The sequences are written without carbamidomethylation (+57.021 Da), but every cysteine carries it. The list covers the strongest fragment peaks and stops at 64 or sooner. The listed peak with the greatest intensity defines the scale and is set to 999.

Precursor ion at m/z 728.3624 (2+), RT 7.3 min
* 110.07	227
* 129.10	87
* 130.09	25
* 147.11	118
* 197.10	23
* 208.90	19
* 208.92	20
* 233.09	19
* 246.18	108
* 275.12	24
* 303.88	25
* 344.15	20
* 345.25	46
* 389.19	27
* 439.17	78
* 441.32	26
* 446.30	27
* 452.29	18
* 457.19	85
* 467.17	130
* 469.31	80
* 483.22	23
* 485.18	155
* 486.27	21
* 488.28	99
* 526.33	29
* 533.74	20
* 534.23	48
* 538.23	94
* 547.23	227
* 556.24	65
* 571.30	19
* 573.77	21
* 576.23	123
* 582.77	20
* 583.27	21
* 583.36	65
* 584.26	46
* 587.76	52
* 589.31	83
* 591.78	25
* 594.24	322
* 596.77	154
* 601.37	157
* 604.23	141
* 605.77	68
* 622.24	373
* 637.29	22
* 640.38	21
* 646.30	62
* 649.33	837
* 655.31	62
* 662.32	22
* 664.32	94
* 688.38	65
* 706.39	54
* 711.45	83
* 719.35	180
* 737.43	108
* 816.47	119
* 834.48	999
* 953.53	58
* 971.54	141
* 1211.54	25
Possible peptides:
#1 EMSHHPPGHTVVK - near certain
Formula: C63H98N20O18S
Monoisotopic mass: 1454.7089 Da
Mass error: +0.9 ppm
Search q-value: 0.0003
Precursor neutral mass: 1454.710 Da
Order not shown by the fragments: E1-H4
Identified fragments:
- 147.11: y1+
- 246.18: y2+
- 345.25: y3+
- 446.30: y4+
- 583.36: y5+
- 640.38: y6+
- 737.43: y7+
- 834.48: y8+
- 971.54: y9+
- 486.27: y9++
- 485.18: b4+
- 622.24: b5+
- 556.24: b10++
- 605.77: b11++
- 655.31: b12++
- 129.10: y1-H2O+
- 130.09: y1-NH3+
- 816.47: y8-H2O+
- 953.53: y9-H2O+
- 467.17: b4-H2O+
- 604.23: b5-H2O+
- 547.23: b10-H2O++
- 596.77: b11-H2O++
- 646.30: b12-H2O++
- 233.09: a2+
- 457.19: a4+
- 594.24: a5+
- 719.35: precursor-H2O++
- 275.12: internal HH
- 389.19: internal HPPG
- 589.31: internal PPGHTV
- 110.07: imm H

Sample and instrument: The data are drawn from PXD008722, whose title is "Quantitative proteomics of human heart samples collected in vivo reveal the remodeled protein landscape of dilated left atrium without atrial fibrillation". Derived from Homo sapiens. Sample details: material: right atrium biopsy; clinical group: mitral valve regurgitation; fraction: 8. Peptides were produced with trypsin as the protease. Fragment spectra were generated by HCD and measured on Q Exactive.